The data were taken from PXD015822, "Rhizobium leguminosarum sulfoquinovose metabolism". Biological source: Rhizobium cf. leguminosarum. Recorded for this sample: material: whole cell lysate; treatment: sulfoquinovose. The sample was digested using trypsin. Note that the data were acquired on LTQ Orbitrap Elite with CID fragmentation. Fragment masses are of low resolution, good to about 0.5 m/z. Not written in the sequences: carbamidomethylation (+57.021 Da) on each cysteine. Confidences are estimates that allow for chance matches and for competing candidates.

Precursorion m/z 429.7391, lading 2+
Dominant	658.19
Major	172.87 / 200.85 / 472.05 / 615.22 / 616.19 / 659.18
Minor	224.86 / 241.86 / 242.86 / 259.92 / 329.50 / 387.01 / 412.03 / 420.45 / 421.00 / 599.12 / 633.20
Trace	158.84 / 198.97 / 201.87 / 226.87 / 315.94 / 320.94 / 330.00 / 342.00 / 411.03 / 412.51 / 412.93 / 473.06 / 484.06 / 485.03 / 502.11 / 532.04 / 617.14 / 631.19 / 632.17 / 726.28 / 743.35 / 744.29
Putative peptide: SLWPDLK
Probability correct: 80%
Alternative assignments: anything else 20%
Ions assigned: 259.92 = y2+, 472.05 = y4+, 658.19 = y5+, 329.50 = y5++, 200.85 = b2+, 387.01 = b3+, 484.06 = b4+, 599.12 = b5+, 172.87 = a2+, 420.45 = parent-H2O++, 158.84 = immonium W, 473.06 = y4+ iso1, 659.18 = y5+ iso1